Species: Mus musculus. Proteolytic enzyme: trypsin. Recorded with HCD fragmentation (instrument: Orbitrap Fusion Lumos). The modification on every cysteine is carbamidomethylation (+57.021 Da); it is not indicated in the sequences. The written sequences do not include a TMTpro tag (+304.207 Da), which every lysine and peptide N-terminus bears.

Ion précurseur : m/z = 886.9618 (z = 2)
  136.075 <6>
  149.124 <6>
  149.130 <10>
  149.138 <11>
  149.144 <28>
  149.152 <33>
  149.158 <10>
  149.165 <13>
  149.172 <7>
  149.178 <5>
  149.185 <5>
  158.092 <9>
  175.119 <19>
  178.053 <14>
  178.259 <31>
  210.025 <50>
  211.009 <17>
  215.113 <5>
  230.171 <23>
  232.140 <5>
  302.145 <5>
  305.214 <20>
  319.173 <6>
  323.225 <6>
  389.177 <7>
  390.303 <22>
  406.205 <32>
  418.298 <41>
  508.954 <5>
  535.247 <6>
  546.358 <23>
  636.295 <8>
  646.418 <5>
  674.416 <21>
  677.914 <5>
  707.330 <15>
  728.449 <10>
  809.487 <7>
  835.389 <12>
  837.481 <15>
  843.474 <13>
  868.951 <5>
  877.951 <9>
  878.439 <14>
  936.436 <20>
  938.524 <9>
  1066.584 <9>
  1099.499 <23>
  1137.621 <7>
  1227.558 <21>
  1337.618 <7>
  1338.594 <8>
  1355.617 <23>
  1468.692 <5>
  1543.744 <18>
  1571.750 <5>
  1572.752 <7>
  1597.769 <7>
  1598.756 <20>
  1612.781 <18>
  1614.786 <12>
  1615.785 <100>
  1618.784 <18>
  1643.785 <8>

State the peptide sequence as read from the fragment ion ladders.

Precursor at m/z 886.9618 and 2+, hence neutral mass 1771.909 Da.

y series read C-terminus first; origin at water plus a proton (19.018):
y1 175.119: +156.101 = R
y2 232.140: +57.021 = G
y3 319.173: +87.033 = S
y4 406.205: +87.032 = S
y5 535.247: +129.042 = E
y6 636.295: +101.048 = T
y7 707.330: +71.035 = A
y8 835.389: +128.059 = Q
y9 936.436: +101.047 = T
y10 1099.499: +163.063 = Y
y11 1227.558: +128.059 = Q
y12 1355.617: +128.059 = Q
The last y ion falls 417.30 short of MH+, which corresponds to L/I with the terminal +304.21

Here is the b series, read from the N-terminus and starting from a proton (1.007):
b1 418.298: +417.291 = L/I with the terminal +304.21
b2 546.358: +128.060 = Q
b3 674.416: +128.058 = Q
b4 837.481: +163.065 = Y
b5 938.524: +101.043 = T
b6 1066.584: +128.060 = Q
b7 1137.621: +71.037 = A

Match: LQQYTQATESSGR, calculated mass 1771.903 Da. The steps do not tell L from I, so the letters chosen there are not shown by the ladders.

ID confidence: high, 99%
Annotated peaks:
175.119	y1 +R
232.140	y2 +G
319.173	y3 +S
406.205	y4 +S
535.247	y5 +E
636.295	y6 +T
707.330	y7 +A
835.389	y8 +Q
936.436	y9 +T
1099.499	y10 +Y
1227.558	y11 +Q
1355.617	y12 +Q
418.298	b1 +L
546.358	b2 +Q
674.416	b3 +Q
837.481	b4 +Y
938.524	b5 +T
1066.584	b6 +Q
1137.621	b7 +A
158.092	y1-NH3
215.113	y2-NH3
302.145	y3-NH3
389.177	y4-NH3
1337.618	y12-H2O
1338.594	y12-NH3
390.303	a1
646.418	a3
809.487	a4
877.951	precursor-H2O++
878.439	precursor-NH3++
136.075	immonium Y
305.214	tag ion